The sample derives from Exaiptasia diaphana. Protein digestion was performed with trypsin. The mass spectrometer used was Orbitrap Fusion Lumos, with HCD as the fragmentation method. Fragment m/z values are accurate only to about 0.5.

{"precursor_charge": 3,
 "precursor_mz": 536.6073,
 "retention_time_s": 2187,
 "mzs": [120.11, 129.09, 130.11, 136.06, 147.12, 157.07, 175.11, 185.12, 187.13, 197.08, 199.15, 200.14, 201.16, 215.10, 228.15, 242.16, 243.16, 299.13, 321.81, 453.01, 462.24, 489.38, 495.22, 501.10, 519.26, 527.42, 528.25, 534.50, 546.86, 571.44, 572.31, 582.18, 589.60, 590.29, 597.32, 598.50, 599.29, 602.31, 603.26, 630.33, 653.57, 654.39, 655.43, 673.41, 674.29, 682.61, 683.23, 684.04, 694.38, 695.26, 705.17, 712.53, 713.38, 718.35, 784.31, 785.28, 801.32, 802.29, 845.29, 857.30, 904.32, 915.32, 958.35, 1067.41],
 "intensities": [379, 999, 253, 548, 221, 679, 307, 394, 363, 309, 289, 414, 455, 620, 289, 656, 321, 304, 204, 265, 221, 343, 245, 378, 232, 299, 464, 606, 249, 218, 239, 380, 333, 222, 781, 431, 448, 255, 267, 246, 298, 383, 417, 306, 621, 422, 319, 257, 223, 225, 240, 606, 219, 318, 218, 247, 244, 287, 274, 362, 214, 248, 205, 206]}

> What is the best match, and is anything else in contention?
ALNIEYAQDKESAR (confident, 99%)

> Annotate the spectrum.
ion	m/z
a2 or y1-H2O	157.07
y9^2+	534.50
y12^2+	712.53
Imm-Y	136.06
y11^2+	655.43
b2	185.12
y1	175.11
b3	299.13
y2-H2O	228.15
y8^2+	453.01
y6	705.17
y5-H2O	572.31
y5	590.29
y4	462.24
y8	904.32
y9	1067.41

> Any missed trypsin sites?
Missed cleavage count: 1; located after K10.

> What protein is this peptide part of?
RRM domain-containing protein (A0A913XN97), residues 81 to 94; number of other genes with the same peptide: 1.